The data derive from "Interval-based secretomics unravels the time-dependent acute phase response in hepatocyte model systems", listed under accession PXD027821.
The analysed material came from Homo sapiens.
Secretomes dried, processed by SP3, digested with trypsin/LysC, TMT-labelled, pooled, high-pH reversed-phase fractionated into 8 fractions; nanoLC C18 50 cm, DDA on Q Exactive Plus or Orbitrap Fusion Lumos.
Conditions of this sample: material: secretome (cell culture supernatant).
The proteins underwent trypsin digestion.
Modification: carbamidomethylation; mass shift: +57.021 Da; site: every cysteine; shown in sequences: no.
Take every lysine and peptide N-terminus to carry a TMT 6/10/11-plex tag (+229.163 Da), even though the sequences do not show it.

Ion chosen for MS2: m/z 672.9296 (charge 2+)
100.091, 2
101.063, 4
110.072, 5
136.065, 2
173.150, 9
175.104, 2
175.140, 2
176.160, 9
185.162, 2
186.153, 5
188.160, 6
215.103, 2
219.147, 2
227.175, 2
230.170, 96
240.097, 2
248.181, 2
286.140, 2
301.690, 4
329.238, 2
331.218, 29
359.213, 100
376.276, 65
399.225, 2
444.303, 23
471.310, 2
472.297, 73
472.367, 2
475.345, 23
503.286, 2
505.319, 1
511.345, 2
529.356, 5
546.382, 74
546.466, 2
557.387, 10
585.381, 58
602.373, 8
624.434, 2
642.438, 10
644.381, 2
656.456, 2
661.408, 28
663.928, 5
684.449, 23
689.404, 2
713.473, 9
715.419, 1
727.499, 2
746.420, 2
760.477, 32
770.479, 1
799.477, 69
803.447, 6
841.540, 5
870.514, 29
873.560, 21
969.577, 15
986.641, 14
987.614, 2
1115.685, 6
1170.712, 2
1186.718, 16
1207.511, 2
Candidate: EIIVDAVK, 0.99
Modifications: only the fixed ones
Calculated mass: 1343.8430 Da
Precursor error: +1.2 ppm
Matched intensity: 85%
Bonds covered: 7 of 7
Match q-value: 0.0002
From protein: Ribonucleoside-diphosphate reductase subunit M2 B (RRM2B, Q7LG56)
Protein positions: 253-260
Observed mass: 1343.845 Da
Residues whose order the peaks leave open: none
Peak assignments:
215.103	internal VD
227.175	internal II
230.170	whole tag
286.140	internal VDA
331.218	a1
359.213	b1
376.276	y1
399.225	internal IVDA
444.303	a2
472.297	b2
475.345	y2
529.356	y3-NH3
546.382	y3
557.387	a3
585.381	b3
644.381	y4-NH3
656.456	a4
661.408	y4
663.928	precursor-H2O^2+
684.449	b4
760.477	y5
799.477	b5
870.514	b6
873.560	y6
969.577	b7
986.641	y7